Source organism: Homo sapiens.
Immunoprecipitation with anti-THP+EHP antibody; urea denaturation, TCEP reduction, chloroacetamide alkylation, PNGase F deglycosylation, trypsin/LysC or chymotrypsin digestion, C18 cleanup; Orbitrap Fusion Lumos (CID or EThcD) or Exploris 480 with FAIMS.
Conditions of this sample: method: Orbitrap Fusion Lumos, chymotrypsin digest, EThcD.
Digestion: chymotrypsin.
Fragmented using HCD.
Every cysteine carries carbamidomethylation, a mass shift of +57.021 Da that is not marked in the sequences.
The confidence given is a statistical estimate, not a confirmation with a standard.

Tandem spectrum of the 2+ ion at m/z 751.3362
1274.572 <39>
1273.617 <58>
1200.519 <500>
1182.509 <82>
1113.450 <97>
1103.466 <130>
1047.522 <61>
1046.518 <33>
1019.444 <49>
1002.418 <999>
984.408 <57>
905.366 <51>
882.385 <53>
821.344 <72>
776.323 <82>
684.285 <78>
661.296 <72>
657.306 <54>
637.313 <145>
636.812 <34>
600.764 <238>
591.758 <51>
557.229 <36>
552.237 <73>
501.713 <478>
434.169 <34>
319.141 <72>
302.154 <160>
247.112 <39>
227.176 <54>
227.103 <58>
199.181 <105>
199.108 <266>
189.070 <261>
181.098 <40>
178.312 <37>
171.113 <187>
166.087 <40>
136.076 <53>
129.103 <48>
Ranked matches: {"MGLPTPEDNLDHY": "almost certain"}
Modified residues: none
Chemical formula: C65H96N16O23S
Calculated monoisotopic mass: 1500.6555 Da
Precursor mass error: +1.6 ppm
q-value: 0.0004
Protein: Dipeptidyl peptidase 4 (DPP4, P27487)
Position in protein: 671-683
Organism: Homo sapiens
Residues whose order the peaks leave open: M1-G2, N9-L10, H12-Y13
Interpreted peaks: {"Y immonium": 136.076, "internal-GL": 171.113, "internal-PT-H2O": 181.098, "b2": 189.070, "internal-PT": 199.108, "internal-PE": 227.103, "b3": 302.154, "y2": 319.141, "y3": 434.169, "y8²⁺": 501.713, "y9²⁺": 552.237, "y10-H2O²⁺": 591.758, "y10²⁺": 600.764, "y11²⁺": 657.306, "y5": 661.296, "internal-PEDNLD": 684.285, "y6": 776.323, "y7": 905.366, "y8-H2O": 984.408, "y8": 1002.418, "y9": 1103.466, "y10-H2O": 1182.509, "y10": 1200.519}